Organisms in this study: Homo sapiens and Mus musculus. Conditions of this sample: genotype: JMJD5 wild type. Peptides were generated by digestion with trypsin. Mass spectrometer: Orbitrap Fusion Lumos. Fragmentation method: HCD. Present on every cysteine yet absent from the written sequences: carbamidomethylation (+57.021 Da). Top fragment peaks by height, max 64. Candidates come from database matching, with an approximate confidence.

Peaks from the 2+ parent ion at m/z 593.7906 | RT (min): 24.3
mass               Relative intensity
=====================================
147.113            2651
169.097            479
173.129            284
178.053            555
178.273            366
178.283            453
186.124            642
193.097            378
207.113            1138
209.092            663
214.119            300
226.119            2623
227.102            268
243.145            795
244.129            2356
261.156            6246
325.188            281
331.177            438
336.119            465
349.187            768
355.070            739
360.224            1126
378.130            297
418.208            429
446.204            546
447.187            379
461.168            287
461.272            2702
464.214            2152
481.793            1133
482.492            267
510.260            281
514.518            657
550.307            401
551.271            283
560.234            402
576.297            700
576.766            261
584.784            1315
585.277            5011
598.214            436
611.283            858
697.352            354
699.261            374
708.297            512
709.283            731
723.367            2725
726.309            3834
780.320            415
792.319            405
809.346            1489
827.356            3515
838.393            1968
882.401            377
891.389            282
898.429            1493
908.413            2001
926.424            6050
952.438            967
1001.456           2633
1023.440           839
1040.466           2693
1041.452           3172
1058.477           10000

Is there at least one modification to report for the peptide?
No, nothing to report.

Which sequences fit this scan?
#1 KGYDFDTVNK [0.99]

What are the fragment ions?
  147.113 y1
  261.156 y2
  360.224 y3
  461.272 y4
  576.297 y5
  723.367 y6
  838.393 y7
  1001.456 y8
  1058.477 y9
  186.124 b2
  349.187 b3
  464.214 b4
  611.283 b5
  726.309 b6
  827.356 b7
  926.424 b8
  1040.466 b9
  243.145 y2-H2O
  244.129 y2-NH3
  1041.452 y9-NH3
  169.097 b2-NH3
  331.177 b3-H2O
  446.204 b4-H2O
  447.187 b4-NH3
  708.297 b6-H2O
  709.283 b6-NH3
  809.346 b7-H2O
  908.413 b8-H2O
  1023.440 b9-NH3
  898.429 a8
  584.784 precursor-H2O++
  585.277 precursor-NH3++
  214.119 internal VN
  336.119 internal GYD
  378.130 internal DFD

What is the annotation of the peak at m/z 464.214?
Ion b4 is the peak at m/z 464.214: the first 4 residues (KGYD), charge 1+.